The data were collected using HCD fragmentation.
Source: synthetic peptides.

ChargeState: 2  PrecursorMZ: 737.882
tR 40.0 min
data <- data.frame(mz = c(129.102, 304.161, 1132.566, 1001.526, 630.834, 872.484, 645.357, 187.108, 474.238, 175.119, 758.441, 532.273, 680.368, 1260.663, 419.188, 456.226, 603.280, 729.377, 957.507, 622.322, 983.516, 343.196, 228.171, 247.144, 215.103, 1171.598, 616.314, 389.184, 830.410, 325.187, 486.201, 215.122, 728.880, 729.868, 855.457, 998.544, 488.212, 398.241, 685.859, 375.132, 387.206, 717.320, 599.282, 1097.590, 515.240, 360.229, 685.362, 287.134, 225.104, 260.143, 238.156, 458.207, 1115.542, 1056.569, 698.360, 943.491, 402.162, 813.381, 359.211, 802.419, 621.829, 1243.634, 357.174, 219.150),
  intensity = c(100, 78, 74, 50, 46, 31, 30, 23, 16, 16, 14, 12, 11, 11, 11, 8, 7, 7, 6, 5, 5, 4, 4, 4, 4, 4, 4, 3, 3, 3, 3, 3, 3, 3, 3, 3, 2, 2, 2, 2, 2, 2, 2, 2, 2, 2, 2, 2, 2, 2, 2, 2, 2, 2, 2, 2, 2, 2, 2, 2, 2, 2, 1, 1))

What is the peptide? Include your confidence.
DVKMENILLDER (prob. 99%)

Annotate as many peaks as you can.
y1: 175.119
y2: 304.161
y3: 419.188
y4: 532.273
y5: 645.357
y6: 758.441
y7: 872.484
y8: 1001.526
y9: 1132.566
y10: 1260.663
y10++: 630.834
y11++: 680.368
b2: 215.103
b3: 343.196
b4: 474.238
b5: 603.280
b6: 717.320
b7: 830.410
b8: 943.491
b9: 1056.569
b10: 1171.598
y2-NH3: 287.134
y3-NH3: 402.162
y4-NH3: 515.240
y7-NH3: 855.457
y8-H2O: 983.516
y9-NH3: 1115.542
y10-NH3: 1243.634
y10-H2O++: 621.829
y10-NH3++: 622.322
b3-H2O: 325.187
b4-H2O: 456.226
b7-NH3: 813.381
a2: 187.108
precursor-H2O++: 728.880
VK internal: 228.171
KM internal: 260.143
ENI internal: 357.174
VKM internal: 359.211
MEN internal: 375.132
KME internal: 389.184

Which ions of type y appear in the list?
y1, y2, y3, y4, y5, y6, y7, y8, y9, y10 and y11.